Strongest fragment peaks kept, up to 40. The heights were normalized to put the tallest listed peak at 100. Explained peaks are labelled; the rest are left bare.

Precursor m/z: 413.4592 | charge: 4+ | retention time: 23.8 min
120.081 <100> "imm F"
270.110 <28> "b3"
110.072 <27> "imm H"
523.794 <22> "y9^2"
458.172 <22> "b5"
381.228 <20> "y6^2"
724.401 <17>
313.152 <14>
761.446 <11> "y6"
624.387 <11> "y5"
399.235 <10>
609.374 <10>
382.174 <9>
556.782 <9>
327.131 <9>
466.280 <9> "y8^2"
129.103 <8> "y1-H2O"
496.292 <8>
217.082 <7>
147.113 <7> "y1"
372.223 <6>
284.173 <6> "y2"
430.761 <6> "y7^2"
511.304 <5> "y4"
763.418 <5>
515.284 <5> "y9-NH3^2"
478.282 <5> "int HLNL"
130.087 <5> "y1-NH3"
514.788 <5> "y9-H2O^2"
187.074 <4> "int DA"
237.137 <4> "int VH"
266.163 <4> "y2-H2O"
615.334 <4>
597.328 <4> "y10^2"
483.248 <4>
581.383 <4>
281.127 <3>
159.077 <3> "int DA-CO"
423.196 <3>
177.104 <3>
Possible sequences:
1. PGDMGFDAVHLNLHK (firm)
Chemical formula: C73H111N21O21S | Theoretical neutral mass: 1649.7984 Da | Precursor mass error: +5.6 ppm | Explained intensity: 72% | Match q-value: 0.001 | From protein: Probable glycine dehydrogenase (decarboxylating) subunit 2 (gcvPB, A0A8S0X104) | Neutral mass: 1649.808 Da | Stretches of unproven order: P1-D3, M4-G5, N12-L13

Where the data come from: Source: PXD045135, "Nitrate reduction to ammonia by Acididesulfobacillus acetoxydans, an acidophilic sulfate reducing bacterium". The sample originates from Acididesulfobacillus acetoxydans. The sample: strain: DSM 29876; material: cells; medium: anoxic basal medium with glycerol and yeast extract; time: mid-exponential phase; treatment: nitrate as electron acceptor (20 mM nitrate). The peptides result from digestion with trypsin. Instrument used: Orbitrap Exploris 480. Fragmentation used: HCD.